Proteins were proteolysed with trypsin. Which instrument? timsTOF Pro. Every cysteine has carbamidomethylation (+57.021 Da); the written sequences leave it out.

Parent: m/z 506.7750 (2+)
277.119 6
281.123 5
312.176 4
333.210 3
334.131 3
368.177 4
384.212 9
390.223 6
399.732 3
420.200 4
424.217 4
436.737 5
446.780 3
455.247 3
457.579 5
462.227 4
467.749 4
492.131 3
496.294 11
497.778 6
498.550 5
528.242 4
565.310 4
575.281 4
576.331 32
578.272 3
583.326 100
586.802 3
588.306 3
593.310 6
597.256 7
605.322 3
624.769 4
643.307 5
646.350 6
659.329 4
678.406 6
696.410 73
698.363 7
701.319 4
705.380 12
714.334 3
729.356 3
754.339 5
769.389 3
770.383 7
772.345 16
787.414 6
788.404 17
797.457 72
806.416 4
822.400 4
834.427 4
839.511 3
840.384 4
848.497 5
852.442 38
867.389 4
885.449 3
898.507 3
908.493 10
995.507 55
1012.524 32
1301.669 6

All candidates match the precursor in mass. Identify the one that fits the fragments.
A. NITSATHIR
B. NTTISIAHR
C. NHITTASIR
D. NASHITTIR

Best fit: B
b and y ions matched in the spectrum: 2 for A, 6 for B, 1 for C and 1 for D.

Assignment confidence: high, 99%
Peaks accounted for:
312.176: y2
390.223: y7-H2O^2
496.294: y4
583.326: y5
678.406: y6-H2O
696.410: y6
797.457: y7
898.507: y8